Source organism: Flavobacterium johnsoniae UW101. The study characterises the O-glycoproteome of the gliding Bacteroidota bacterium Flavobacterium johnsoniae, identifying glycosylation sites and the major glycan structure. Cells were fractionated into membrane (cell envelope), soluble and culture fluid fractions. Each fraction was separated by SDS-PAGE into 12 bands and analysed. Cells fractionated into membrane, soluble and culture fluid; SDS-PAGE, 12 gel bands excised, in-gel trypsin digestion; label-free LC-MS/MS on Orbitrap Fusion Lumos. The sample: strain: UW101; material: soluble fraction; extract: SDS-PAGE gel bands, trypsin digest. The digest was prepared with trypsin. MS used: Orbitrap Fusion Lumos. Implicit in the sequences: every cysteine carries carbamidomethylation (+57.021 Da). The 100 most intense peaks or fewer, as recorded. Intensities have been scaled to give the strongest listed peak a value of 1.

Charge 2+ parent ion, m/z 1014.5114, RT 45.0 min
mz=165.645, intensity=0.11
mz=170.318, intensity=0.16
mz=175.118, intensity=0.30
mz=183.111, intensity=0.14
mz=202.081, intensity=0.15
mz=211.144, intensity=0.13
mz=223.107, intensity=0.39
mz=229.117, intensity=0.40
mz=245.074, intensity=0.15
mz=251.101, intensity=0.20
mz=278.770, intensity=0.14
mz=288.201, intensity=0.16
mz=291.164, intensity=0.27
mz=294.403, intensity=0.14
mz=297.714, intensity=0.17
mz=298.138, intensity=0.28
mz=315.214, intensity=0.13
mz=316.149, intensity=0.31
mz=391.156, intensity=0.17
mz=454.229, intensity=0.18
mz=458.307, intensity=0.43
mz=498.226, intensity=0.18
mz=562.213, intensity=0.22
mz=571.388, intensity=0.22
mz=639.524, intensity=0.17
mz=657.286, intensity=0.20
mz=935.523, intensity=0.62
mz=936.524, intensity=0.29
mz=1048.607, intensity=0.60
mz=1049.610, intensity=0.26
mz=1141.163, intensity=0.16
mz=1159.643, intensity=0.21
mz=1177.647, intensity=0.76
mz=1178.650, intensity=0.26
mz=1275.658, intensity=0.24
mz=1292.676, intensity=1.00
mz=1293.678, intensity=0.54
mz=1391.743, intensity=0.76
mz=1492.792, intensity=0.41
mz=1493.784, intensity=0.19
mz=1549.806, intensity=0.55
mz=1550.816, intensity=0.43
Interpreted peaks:
y(1) 175.118
y(2) 288.201
y(4) 458.307
y(5) 571.388
y(8) 935.523
y(9) 1048.607
y(10) 1177.647
y(11) 1292.676
y(12) 1391.743
y(13) 1492.792
y(14) 1549.806
b(2) 229.117
b(3) 316.149
y(10)-H2O 1159.643
y(11)-NH3 1275.658
b(3)-H2O 298.138
internal NS 202.081
internal SY-CO 223.107
internal DE 245.074
internal SY 251.101
y(8) isotope 936.524
y(9) isotope 1049.610
y(10) isotope 1178.650
y(11) isotope 1293.678
y(13) isotope 1493.784
y(14) isotope 1550.816
Best match: IDSYGTVDELNSYIGLIR
Estimated probability: 0.99
Alternatives: none
Modified residues: none
Molecular formula: C90H142N22O31
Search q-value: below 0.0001
Source protein: Corrinoid adenosyltransferase (Fjoh_5002, A5F9W4)
Location: 28-45
Species: Flavobacterium johnsoniae
Measured neutral mass: 2027.008 Da